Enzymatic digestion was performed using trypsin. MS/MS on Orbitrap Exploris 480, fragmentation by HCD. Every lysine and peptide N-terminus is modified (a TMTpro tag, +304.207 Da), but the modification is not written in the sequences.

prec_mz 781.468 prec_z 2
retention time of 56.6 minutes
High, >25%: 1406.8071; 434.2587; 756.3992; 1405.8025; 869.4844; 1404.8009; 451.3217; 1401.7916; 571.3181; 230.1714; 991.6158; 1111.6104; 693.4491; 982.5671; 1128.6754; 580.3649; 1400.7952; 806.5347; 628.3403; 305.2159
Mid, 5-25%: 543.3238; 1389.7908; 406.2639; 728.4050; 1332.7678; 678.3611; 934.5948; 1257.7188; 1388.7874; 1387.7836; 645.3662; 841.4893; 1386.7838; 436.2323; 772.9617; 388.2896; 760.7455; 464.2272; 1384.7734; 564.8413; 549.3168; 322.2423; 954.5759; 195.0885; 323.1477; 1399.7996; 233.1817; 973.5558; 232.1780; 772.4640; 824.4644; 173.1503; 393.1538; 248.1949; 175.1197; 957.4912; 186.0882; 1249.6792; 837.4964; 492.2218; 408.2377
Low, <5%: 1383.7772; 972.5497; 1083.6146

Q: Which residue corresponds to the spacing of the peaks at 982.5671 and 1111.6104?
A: Gap of 129.0433 observed, consistent with residue mass 129.0426 for glutamate (E).

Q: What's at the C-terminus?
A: The residue is lysine (K).

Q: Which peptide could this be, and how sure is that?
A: EHGQLLEK
Estimated probability: 99%
Alternatives: n/a

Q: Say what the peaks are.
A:
- 186.0882: internal-GQ
- 195.0885: internal-HG
- 305.2159: whole tag
- 323.1477: internal-HGQ
- 406.2639: a1
- 434.2587: b1
- 436.2323: internal-HGQL
- 451.3217: y1
- 543.3238: a2
- 564.8413: y7 2+
- 571.3181: b2
- 580.3649: y2
- 628.3403: b3
- 693.4491: y3
- 728.4050: a4
- 756.3992: b4
- 772.4640: precursor-H2O 2+
- 772.9617: precursor-H2O 2+ M+1
- 806.5347: y4
- 841.4893: a5
- 869.4844: b5
- 934.5948: y5
- 954.5759: a6
- 982.5671: b6
- 991.6158: y6
- 1083.6146: a7
- 1111.6104: b7
- 1128.6754: y7

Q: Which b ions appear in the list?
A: b1, b2, b3, b4, b5, b6 and b7.

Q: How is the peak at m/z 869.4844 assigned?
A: Identity of m/z 869.4844: b5 - the first 5 residues (EHGQL), charge 1+.

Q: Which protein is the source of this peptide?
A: Exportin-1 (Xpo1, Q6P5F9), residues 332 to 339.

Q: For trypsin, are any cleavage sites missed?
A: The peptide contains none.